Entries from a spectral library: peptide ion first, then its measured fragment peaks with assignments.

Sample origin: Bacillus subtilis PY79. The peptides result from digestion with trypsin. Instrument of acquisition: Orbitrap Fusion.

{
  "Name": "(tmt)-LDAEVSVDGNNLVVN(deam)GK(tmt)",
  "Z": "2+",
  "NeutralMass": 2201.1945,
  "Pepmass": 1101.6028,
  "peaks": {"110.071": 1,"136.076": 2,"138.055": 1,"150.093": 2,"150.112": 4,"150.123": 3,"158.136": 1,"176.160": 4,"178.232": 6,"188.160": 5,"230.170": [40, "cleaved tag"],"248.181": 1,"259.268": 100,"315.259": [6, "a1"],"316.115": [2, "internal DAE"],"343.255": [8, "b1"],"361.265": 2,"376.276": [8, "y1"],"386.297": 2,"390.194": 2,"432.297": 1,"433.298": [74, "y2"],"458.282": [44, "b2"],"501.325": [3, "a3"],"529.320": [10, "b3"],"531.296": [2, "y3-NH3"],"548.325": [34, "y3"],"630.368": [11, "y4-NH3"],"647.394": [15, "y4"],"657.370": 1,"658.362": [38, "b4"],"729.436": [5, "y5-NH3"],"746.464": [5, "y5"],"757.432": [21, "b5"],"816.468": [2, "a6"],"826.451": [9, "b6-H2O"],"844.464": [18, "b6"],"859.551": [2, "y6"],"860.541": 1,"915.536": [2, "a7"],"925.520": [6, "b7-H2O"],"943.536": [7, "b7"],"973.591": [2, "y7"],"1002.459": 1,"1058.560": [16, "b8"],"1115.585": [2, "b9"],"1127.627": [1, "y9-NH3"],"1144.646": [4, "y9"],"1230.618": 2,"1260.674": 1,"1343.664": [4, "b11"],"1344.667": [4, "b11 13C"],"1457.752": 2}
}
Confidence in the match: high

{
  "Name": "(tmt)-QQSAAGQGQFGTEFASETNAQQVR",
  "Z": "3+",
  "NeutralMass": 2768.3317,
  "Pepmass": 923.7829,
  "peaks": {"101.071": [9, "imm Q"],"120.081": [28, "imm F"],"141.066": 6,"158.092": [5, "y1-NH3"],"169.060": 6,"175.119": [20, "y1"],"178.236": 17,"186.087": [20, "internal GQ"],"213.088": [5, "internal TE-H2O"],"230.170": [12, "cleaved tag"],"231.097": [7, "internal TE"],"231.113": 8,"243.110": [8, "internal GQG"],"257.125": [7, "internal QQ"],"259.108": 5,"259.269": 37,"270.109": 8,"274.188": [8, "y2"],"278.159": 5,"287.135": [5, "internal QSA"],"297.120": 6,"313.677": 12,"314.147": [7, "internal QGQ"],"330.234": [5, "a1"],"358.201": 11,"358.229": [15, "b1"],"402.246": [9, "y3"],"417.177": 7,"479.253": 17,"486.288": [26, "b2"],"503.209": 5,"530.305": [8, "y4"],"534.275": 5,"545.325": [6, "a3"],"555.310": [5, "b3-H2O"],"573.320": [39, "b3"],"575.262": 11,"601.343": [36, "y5"],"616.363": [15, "a4"],"626.344": [5, "b4-H2O"],"644.358": [94, "b4"],"687.400": [8, "a5"],"698.363": [9, "b5-NH3"],"715.394": [100, "b5"],"772.416": [45, "b6"],"789.443": 13,"797.324": 10,"816.434": [38, "y7"],"872.479": [15, "a7"],"900.476": [52, "b7"],"902.472": 5,"945.477": [24, "y8"],"957.496": [36, "b8"],"974.520": 16,"1032.508": [61, "y9"],"1057.543": 5,"1058.564": 8,"1085.555": [54, "b9"],"1103.541": [38, "y10"],"1205.624": 5,"1232.611": 23,"1250.612": [25, "y11"],"1538.733": 7,"1599.710": 5}
}
Confidence in the match: high

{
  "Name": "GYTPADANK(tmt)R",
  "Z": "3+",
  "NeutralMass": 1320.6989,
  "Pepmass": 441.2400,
  "peaks": {"136.076": [51, "imm Y"],"141.102": [7, "internal PA-CO"],"150.096": 2,"150.111": 4,"150.126": 4,"153.102": 5,"169.097": [3, "internal PA"],"171.113": 2,"175.119": [11, "y1"],"176.160": 2,"181.097": 5,"187.071": [3, "internal AD"],"193.097": [66, "a2"],"202.086": 3,"221.092": [14, "b2"],"230.170": [19, "cleaved tag"],"248.181": 4,"259.266": 64,"265.118": [2, "internal YT"],"266.692": [2, "y2^2"],"276.135": 4,"284.124": [6, "internal PAD"],"287.192": 4,"313.244": 2,"315.201": [3, "y3-NH3^2"],"322.140": [4, "b3"],"342.235": 5,"342.868": 2,"370.229": 11,"376.277": 4,"398.879": 4,"408.233": [3, "y5-NH3^2"],"413.272": 8,"450.257": 3,"488.295": 2,"500.288": 2,"515.351": [6, "y2-NH3"],"543.346": [2, "internal ANK(tmt)"],"559.327": 10,"603.323": 2,"629.395": [5, "y3-NH3"],"674.360": 6,"700.432": [6, "y4-NH3"],"717.459": [93, "y4"],"745.391": 7,"747.418": 2,"771.414": 2,"815.459": [9, "y5-NH3"],"825.425": 9,"832.486": [33, "y5"],"842.447": 28,"886.497": [7, "y6-NH3"],"899.469": 5,"903.522": [81, "y6"],"913.507": 5,"943.500": 2,"944.494": 4,"983.548": [5, "y7-NH3"],"1000.572": [100, "y7"],"1036.488": 3,"1057.596": 13,"1083.608": [7, "y8-H2O"],"1101.619": [13, "y8"],"1111.609": 10}
}
Confidence in the match: high

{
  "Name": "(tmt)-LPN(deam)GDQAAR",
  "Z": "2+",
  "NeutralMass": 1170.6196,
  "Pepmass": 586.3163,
  "peaks": {"101.071": [5, "imm Q"],"110.072": 12,"115.051": 3,"115.087": 3,"136.076": 3,"150.112": 2,"158.093": [7, "y1-NH3"],"159.077": 2,"175.120": [26, "y1"],"176.160": 9,"178.232": 4,"188.160": 7,"200.104": [6, "internal QA"],"213.088": [5, "internal PN(deam)"],"230.171": [91, "cleaved tag"],"243.110": 11,"246.157": [3, "y2"],"248.182": 7,"259.275": 100,"300.168": [2, "y3-NH3"],"301.115": [2, "internal GDQ"],"315.261": [34, "a1"],"317.194": [3, "y3"],"330.121": 2,"343.256": [37, "b1"],"367.126": 3,"376.277": 13,"385.137": [9, "internal PN(deam)GD"],"402.163": 3,"427.243": [4, "y4-H2O"],"428.227": [4, "y4-NH3"],"445.254": [40, "y4"],"456.228": 3,"457.253": 7,"463.309": 9,"473.331": 2,"487.309": 3,"489.360": 2,"513.196": [4, "internal PN(deam)GDQ"],"515.303": 3,"543.363": 3,"555.336": [18, "b3"],"556.238": 3,"568.368": 3,"584.233": [3, "internal PN(deam)GDQA"],"603.245": 4,"610.379": 4,"612.357": [6, "b4"],"617.303": [53, "y6"],"686.324": 3,"715.305": [4, "y7-NH3"],"727.385": [18, "b5"],"732.330": [25, "y7"],"769.349": 2,"811.371": [7, "y8-H2O"],"812.359": [7, "y8-NH3"],"827.449": [2, "a6"],"829.382": [54, "y8"],"855.445": [9, "b6"],"926.480": [5, "b7"],"942.466": 3,"996.477": 7,"1013.498": 37,"1171.631": [46, "parent"]}
}
Confidence in the match: high

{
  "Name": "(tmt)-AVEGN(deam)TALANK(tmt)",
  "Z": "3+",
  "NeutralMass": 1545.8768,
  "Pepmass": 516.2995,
  "peaks": {"110.072": 4,"136.076": 5,"143.118": 10,"157.134": [10, "internal AL-CO"],"158.093": 4,"175.120": 24,"176.160": 4,"185.129": [5, "internal AL"],"230.171": [51, "cleaved tag"],"248.182": 5,"259.267": 100,"301.208": [14, "b1"],"372.282": [6, "a2"],"376.277": [43, "y1"],"400.277": [26, "b2"],"410.197": 7,"433.299": 7,"444.268": 15,"470.310": 5,"473.295": [13, "y2-NH3"],"486.336": 7,"489.362": 5,"490.321": [61, "y2"],"529.321": [31, "b3"],"544.332": [8, "y3-NH3"],"558.321": 22,"559.295": 13,"561.358": [75, "y3"],"569.380": 6,"574.848": 6,"586.342": [23, "b4"],"589.333": 15,"603.369": 15,"630.369": 11,"672.380": 9,"674.443": [16, "y4"],"689.875": 8,"701.370": [45, "b5"],"704.360": 7,"720.390": 5,"745.480": [6, "y5"],"756.413": 6,"758.392": 7,"771.448": 5,"774.423": [7, "a6"],"784.407": [46, "b6-H2O"],"788.416": 6,"802.418": [54, "b6"],"816.408": 14,"827.449": 7,"845.460": [13, "a7"],"855.445": [6, "b7-H2O"],"856.440": 8,"858.480": 13,"873.455": [31, "b7"],"874.462": 68,"915.476": 12,"926.534": 8,"986.545": [7, "b8"],"1001.569": 5,"1014.545": 12,"1079.618": 5,"1113.608": 7,"1483.847": 28}
}
Confidence in the match: high